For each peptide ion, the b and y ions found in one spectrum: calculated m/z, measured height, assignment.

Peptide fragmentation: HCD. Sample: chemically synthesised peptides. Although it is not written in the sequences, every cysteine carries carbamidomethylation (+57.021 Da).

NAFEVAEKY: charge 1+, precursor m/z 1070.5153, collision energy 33
462.198 1000 = b4; 333.156 710 = b3; 310.176 340 = y2; 510.256 300 = y4; 561.267 300 = b5; 186.087 270 = b2; 632.304 210 = b6; 609.324 190 = y5;
439.219 120 = y3; 738.367 90 = y6; 761.346 80 = b7; 885.435 60 = y7; 889.441 20 = b8; 956.472 20 = y8

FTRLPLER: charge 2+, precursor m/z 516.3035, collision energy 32
175.119 1000 = y1; 857.488 740 = b7; 514.298 730 = y4; 627.382 470 = y5; 728.445 290 = b6; 405.224 280 = b3; 518.309 200 = b4; 249.123 130 = b2;
308.184 110 = b5(2+); 392.245 90 = y6(2+); 442.769 80 = y7(2+); 417.246 50 = y3; 304.162 40 = y2; 429.248 30 = b7(2+); 615.361 20 = b5; 314.195 10 = y5(2+);
364.726 10 = b6(2+)

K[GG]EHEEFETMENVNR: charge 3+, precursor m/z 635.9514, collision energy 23
631.316 1000 = y5; 572.749 690 = b8(2+); 522.225 540 = b7(2+); 502.273 500 = y4; 762.356 470 = y6; 863.404 450 = y7; 1043.443 300 = b7; 638.269 260 = b9(2+);
702.790 210 = b10(2+); 1144.491 180 = b8; 914.400 170 = b6; 432.206 160 = y7(2+); 457.704 160 = b6(2+); 289.162 150 = y2; 767.332 150 = b5; 381.682 140 = y6(2+);
388.230 130 = y3; 992.447 100 = y8; 759.812 80 = b11(2+); 175.119 60 = y1; 809.346 60 = b12(2+); 384.170 50 = b5(2+); 1275.531 40 = b9; 316.162 30 = y5(2+);
509.247 30 = b3; 570.261 30 = y9(2+); 767.833 30 = y12(2+); 1139.515 30 = y9; 372.188 20 = b2; 251.640 10 = y4(2+)

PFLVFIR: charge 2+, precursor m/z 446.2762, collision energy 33
647.424 1000 = y5; 794.492 760 = y6; 534.340 450 = y4; 245.128 440 = b2; 435.271 210 = y3; 175.119 170 = y1; 358.213 100 = b3; 288.203 40 = y2;
457.281 10 = b4

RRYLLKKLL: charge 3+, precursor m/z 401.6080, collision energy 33
479.819 1000 = b7(2+); 415.772 490 = b6(2+); 132.102 370 = y1; 536.361 140 = b8(2+); 702.441 100 = b5; 830.536 100 = b6; 245.186 90 = y2; 157.108 60 = b2(2+);
351.724 60 = b5(2+); 295.182 40 = b4(2+); 373.281 30 = y3; 313.210 20 = b2; 501.376 20 = y4; 589.357 20 = b4

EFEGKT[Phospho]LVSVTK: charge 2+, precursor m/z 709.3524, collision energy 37
248.160 1000 = y2; 147.113 640 = y1; 434.261 500 = y4; 277.118 240 = b2; 533.329 230 = y5; 646.413 200 = y6; 347.229 130 = y3; 591.277 80 = b5;
406.161 60 = b3; 1012.544 40 = y9

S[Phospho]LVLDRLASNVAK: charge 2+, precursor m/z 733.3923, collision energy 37
218.150 1000 = y2; 147.113 740 = y1; 1086.627 320 = y10; 1149.566 210 = b10; 317.218 150 = y3; 973.543 150 = y9; 518.293 140 = y5; 649.893 140 = y12(2+);
380.158 130 = b3; 858.516 130 = y8; 593.351 120 = y11(2+); 1185.695 120 = y11; 429.761 90 = y8(2+); 1035.523 90 = b9; 543.817 80 = y10(2+); 589.330 80 = y6;
281.090 70 = b2; 431.261 70 = y4; 702.414 40 = y7; 1248.635 40 = b11

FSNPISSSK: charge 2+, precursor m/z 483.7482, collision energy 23
618.346 1000 = y6; 732.389 470 = y7; 235.108 290 = b2; 819.421 250 = y8; 366.698 180 = y7(2+); 349.151 120 = b3; 309.676 70 = y6(2+); 521.293 50 = y5;
321.177 40 = y3; 408.209 40 = y4; 147.113 30 = y1; 234.145 30 = y2

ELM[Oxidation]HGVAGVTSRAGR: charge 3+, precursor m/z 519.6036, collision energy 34
515.791 1000 = y11(2+); 584.321 580 = y12(2+); 437.746 190 = y9(2+); 487.281 160 = y10(2+); 657.838 100 = y13(2+); 243.134 60 = b2; 175.119 50 = y1; 402.228 50 = y8(2+);
390.169 40 = b3; 303.178 20 = y3; 527.228 20 = b4; 647.358 20 = y6; 803.448 20 = y8; 874.485 20 = y9; 232.140 10 = y2; 683.318 10 = b6;
811.377 10 = b8

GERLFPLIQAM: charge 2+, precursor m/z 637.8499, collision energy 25
926.546 1000 = b8; 813.462 580 = b7; 527.806 530 = b9(2+); 221.095 460 = y2; 463.777 450 = b8(2+); 563.324 450 = b10(2+); 1054.604 450 = b9; 603.325 390 = b5;
349.154 290 = y3; 150.058 250 = y1; 672.375 210 = y6; 407.235 170 = b7(2+); 1125.641 110 = b10; 462.238 80 = y4

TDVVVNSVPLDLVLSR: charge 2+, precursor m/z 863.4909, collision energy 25
912.551 1000 = y8; 415.219 420 = b4; 1212.695 420 = y11; 316.150 380 = b3; 1311.763 250 = y12; 514.287 200 = b5; 1098.652 170 = y10; 1011.620 160 = y9;
715.362 100 = b7; 814.430 80 = b8; 375.235 50 = y3; 628.330 50 = b6; 217.082 40 = b2; 1410.832 40 = y13; 262.151 30 = y2; 474.303 30 = y4;
587.388 30 = y5; 702.414 20 = y6; 175.119 10 = y1; 656.385 10 = y12(2+)

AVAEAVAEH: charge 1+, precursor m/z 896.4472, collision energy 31
156.077 1000 = y1; 356.156 890 = y3; 442.230 720 = b5; 371.193 570 = b4; 541.298 340 = b6; 285.119 320 = y2; 455.225 310 = y4; 242.150 230 = b3;
526.262 200 = y5; 171.113 160 = b2; 612.335 140 = b7; 726.342 70 = y7

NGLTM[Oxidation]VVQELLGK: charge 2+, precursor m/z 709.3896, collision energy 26
1133.623 1000 = y10; 285.156 660 = b3; 204.134 580 = y2; 786.472 580 = y7; 885.540 500 = y8; 1032.576 500 = y9; 172.072 360 = b2; 687.404 350 = y6;
567.315 300 = y10(2+); 317.218 280 = y3; 386.203 190 = b4; 559.345 140 = y5; 632.307 120 = b6; 430.302 110 = y4; 731.376 90 = b7; 1101.561 90 = b10;
147.113 80 = y1; 623.857 80 = y11(2+); 988.477 80 = b9; 516.792 40 = y9(2+); 1214.645 40 = b11; 533.239 30 = b5; 652.368 30 = y12(2+); 859.434 20 = b8

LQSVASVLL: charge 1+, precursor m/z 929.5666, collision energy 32
242.150 1000 = b2; 329.182 570 = b3; 428.250 210 = b4; 499.287 190 = b5; 245.186 160 = y2; 586.320 160 = b6; 685.388 120 = b7; 798.472 40 = b8